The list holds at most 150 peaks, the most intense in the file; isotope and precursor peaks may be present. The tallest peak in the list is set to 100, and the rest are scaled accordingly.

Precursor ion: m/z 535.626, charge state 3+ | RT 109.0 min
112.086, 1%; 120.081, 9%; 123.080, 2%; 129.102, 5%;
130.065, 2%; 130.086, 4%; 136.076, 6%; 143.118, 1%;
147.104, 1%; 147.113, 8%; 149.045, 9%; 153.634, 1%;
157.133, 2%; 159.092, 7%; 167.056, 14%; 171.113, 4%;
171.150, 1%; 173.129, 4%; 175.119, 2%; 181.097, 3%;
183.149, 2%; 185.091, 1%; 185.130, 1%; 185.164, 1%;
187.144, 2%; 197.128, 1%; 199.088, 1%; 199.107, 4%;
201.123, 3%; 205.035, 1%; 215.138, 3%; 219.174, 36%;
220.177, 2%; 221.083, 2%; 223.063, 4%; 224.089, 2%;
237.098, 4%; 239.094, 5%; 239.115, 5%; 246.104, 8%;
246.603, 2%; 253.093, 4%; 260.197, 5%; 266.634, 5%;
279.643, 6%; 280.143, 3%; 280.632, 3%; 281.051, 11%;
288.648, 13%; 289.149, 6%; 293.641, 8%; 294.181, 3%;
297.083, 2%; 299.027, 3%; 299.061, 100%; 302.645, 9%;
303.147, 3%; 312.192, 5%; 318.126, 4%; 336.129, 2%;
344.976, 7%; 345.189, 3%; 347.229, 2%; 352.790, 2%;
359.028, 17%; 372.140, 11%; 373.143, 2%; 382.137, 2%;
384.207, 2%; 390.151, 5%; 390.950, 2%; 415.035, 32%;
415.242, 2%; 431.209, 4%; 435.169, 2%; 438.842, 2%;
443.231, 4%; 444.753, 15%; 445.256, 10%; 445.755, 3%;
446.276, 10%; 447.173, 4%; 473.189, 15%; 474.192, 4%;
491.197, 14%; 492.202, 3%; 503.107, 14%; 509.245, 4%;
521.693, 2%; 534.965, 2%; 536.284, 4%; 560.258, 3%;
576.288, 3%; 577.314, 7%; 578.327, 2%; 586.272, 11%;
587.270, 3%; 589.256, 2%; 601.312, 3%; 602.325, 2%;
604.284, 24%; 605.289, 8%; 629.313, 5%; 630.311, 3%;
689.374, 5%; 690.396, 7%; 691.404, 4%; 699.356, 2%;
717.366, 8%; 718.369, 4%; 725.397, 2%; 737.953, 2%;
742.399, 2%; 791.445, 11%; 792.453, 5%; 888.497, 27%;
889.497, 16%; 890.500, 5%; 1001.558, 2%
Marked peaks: y1-H2O (129.102), y1-NH3 (130.086), y1 (147.113), imm(W) (159.092), b4-H2O^2 (237.098), b4^2 (246.104), b4^2 isotope (246.603), b2 (253.093), y2 (260.197), b5-H2O^2 (293.641), int. IPT-H2O (294.181), b5^2 (302.645), b5^2 isotope (303.147), int. IPT (312.192), b3-H2O (372.140), b3-H2O isotope (373.143), b3 (390.151), int. IMW (431.209), int. PTIM (443.231), y7^2 (444.753), y7^2 isotope (445.256), y7^2 2nd isotope (445.755), y3 (446.276), b4-H2O (473.189), b4-H2O isotope (474.192), b4 (491.197), b4 isotope (492.202), a5 (576.288), y4 (577.314), b5-H2O (586.272), b5-H2O isotope (587.270), b5 (604.284), b5 isotope (605.289), int. PTIMW (629.313), int. PTIMW isotope (630.311), a6 (689.374), y5 (690.396), y5 isotope (691.404), b6-H2O (699.356), b6 (717.366), b6 isotope (718.369), y12-H2O^2 (725.397), int. PTIMWL (742.399), y6 (791.445), y6 isotope (792.453), y7 (888.497), y7 isotope (889.497), y7 2nd isotope (890.500)
Best hit: HDHTLIPTIMWLK
Confidence: 99%
Modifications: none
Elemental formula: C75H117N19O18S
Source protein: Neuronal cell adhesion molecule (Nrcam, Q810U4)
Position in protein: 565-577
Taxon: Mus musculus
Observed mass: 1603.856 Da
Stretches of unproven order: H1-D2

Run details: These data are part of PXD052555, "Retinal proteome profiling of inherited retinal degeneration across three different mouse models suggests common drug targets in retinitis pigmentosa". organism=Mus musculus. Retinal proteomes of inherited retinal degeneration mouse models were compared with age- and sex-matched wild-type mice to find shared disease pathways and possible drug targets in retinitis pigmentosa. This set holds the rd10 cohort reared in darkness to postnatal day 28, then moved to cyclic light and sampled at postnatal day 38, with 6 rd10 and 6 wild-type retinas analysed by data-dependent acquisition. Frozen retinas ground in liquid nitrogen, lysed in SDC buffer, reduced with TCEP, alkylated with chloroacetamide, digested with Lys-C and trypsin, desalted on C18; label-free DDA LC-MS/MS on Q Exactive, MaxQuant/MaxLFQ quantification. Conditions of this sample: material: retina; genotype: Pde6b rd10 homozygous; health: retinitis pigmentosa model; time: postnatal day 38; setting: dark rearing to postnatal day 28, then cyclic light rearing for 9 days; sex: male. Digested with trypsin. For these measurements the instrument was Q Exactive and fragmentation was done by HCD.